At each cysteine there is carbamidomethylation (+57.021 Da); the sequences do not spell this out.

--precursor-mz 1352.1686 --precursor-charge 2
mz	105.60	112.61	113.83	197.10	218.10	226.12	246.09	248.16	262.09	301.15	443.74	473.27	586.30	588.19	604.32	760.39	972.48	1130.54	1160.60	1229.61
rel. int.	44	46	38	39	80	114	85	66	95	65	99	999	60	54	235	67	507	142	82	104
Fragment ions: 248.16 [y2 +TK] | 473.27 [y4 +PQ] | 604.32 [y5 +M] | 972.48 [y9] | 1130.54 [y11 +SA] | 1229.61 [y12 +V] | 262.09 [b2 +NM[+15.9949]] | 586.30 [y5-H2O] | 226.12 [PQ internal] | 301.15 [TGAA internal]
Top candidate: NM[+15.9949]ITGAAQMDGGVLVVSAPDGVMPQTK [50%] or NMITGAAQM[+15.9949]DGGVLVVSAPDGVMPQTK [35%]
The fragments leave the site open.
Measured neutral mass: 2702.323 Da

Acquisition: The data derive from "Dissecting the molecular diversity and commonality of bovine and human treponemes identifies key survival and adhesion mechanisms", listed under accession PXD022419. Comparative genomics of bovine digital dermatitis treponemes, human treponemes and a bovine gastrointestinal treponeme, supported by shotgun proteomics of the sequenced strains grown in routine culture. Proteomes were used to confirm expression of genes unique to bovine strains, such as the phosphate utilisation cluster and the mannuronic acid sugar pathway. Recorded for this sample: material: cell pellet. Enzyme used for proteolysis: trypsin. The instrument used was Q Exactive.